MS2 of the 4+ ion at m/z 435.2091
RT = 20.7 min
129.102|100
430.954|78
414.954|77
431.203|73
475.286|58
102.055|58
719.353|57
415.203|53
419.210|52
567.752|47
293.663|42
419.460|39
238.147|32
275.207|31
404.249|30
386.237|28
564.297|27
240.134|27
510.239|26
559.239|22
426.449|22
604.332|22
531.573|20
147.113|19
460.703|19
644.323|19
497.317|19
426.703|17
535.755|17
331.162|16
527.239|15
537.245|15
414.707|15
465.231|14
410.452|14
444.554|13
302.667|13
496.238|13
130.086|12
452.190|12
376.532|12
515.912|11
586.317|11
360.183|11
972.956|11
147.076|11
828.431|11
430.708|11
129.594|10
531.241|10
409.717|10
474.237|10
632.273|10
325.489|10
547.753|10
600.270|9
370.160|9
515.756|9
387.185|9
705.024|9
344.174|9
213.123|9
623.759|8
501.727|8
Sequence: KEEEKM(ox)EVDEAEKK
Confidence: 99%
Modifications: oxidation on M6; Molecular formula: C71H120N18O30S; Calculated monoisotopic mass: 1736.8138 Da; Precursor mass error: -3.8 ppm; Source protein: 26S proteasome non-ATPase regulatory subunit 1 (PSMD1, Q99460); Organism: Homo sapiens; Stretches of unproven order: E4-K5
Ions assigned: 129.102 = y1-H2O+, 430.954 = precursor-NH3++++, 431.203 = precursor-NH3++++ iso1, 475.286 = y4+, 102.055 = E immonium, 719.353 = y6+, 419.210 = precursor-CH4SO++++, 567.752 = b9++, 293.663 = y5-H2O++, 419.460 = precursor-CH4SO++++ iso1, 238.147 = y4++, 275.207 = y2+, 404.249 = y3+, 386.237 = y3-H2O+, 240.134 = b2-H2O+, 510.239 = b8++, 559.239 = b9-NH3++, 604.332 = y5+, 147.113 = y1+, 460.703 = b7++, 644.323 = b5+, 537.245 = y13+++, 465.231 = y8-H2O++, 302.667 = y5++, 130.086 = y1-NH3+, 452.190 = b7-NH3++, 586.317 = y5-H2O+, 360.183 = y6++, 430.708 = precursor-H2O++++, 129.594 = y2-NH3++, 531.241 = b13+++, 409.717 = y7++, 474.237 = y8++, 632.273 = b10++, 547.753 = y9++, 370.160 = b3-NH3+, 515.756 = y9-CH4SO++, 387.185 = b3+, 623.759 = b10-NH3++, 501.727 = b8-NH3++

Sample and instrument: Organism of origin: Homo sapiens. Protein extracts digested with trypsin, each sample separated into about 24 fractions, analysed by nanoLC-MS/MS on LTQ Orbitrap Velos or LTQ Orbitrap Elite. Cleavage enzyme: trypsin. Fragmentation was carried out by HCD.